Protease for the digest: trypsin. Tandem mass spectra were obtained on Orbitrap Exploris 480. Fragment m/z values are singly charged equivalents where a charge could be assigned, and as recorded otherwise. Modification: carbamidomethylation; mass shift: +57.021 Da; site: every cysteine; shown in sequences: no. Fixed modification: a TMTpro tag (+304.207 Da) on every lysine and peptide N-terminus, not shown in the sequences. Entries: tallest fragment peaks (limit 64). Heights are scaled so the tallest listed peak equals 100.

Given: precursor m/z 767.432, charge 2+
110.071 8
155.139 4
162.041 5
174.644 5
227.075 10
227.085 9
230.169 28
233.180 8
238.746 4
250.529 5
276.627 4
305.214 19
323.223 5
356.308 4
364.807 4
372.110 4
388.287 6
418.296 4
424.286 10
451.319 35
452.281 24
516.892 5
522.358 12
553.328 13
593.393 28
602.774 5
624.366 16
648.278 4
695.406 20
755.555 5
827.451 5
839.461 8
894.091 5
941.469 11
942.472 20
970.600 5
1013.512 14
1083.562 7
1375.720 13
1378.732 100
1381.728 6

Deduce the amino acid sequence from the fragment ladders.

Converting the precursor at m/z 767.432 (2+) to neutral mass gives 1532.849 Da.

The y series is read from the C-terminus and starts from water plus a proton (19.018):
y1 451.319: +432.301 = K(+304.21)
y2 522.358: +71.039 = A
y3 593.393: +71.035 = A
y5 839.461: +246.068 = a gap (could be D + M, in either order)
From the last y ion up to MH+: 694.40 = an unread stretch

The b series is read from the N-terminus and starts from a proton (1.007):
b1 452.281: +451.274 = F with the terminal +304.21
b2 553.328: +101.047 = T
b3 624.366: +71.038 = A
b4 695.406: +71.040 = A
b6 941.469: +246.063 = a gap (could be D + M, in either order)
What remains between the final b ion and the whole peptide (MH+, less water)? 574.38 = an unread stretch

Putting the steps together: FTAA<gap 246.063>AAK. This is not a full sequence.

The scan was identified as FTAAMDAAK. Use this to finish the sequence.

246.063: MD, 246.067 by calculation
Calculated mass 1532.852 Da; observed 1532.849 Da.

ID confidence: 99%
Fragment annotation:
451.32: y1+
593.39: y3+
452.28: b1+
695.41: b4+
305.21: whole tag
624.37: b3+
553.33: b2+
522.36: y2+
941.47: b6+
424.29: a1+
839.46: y5+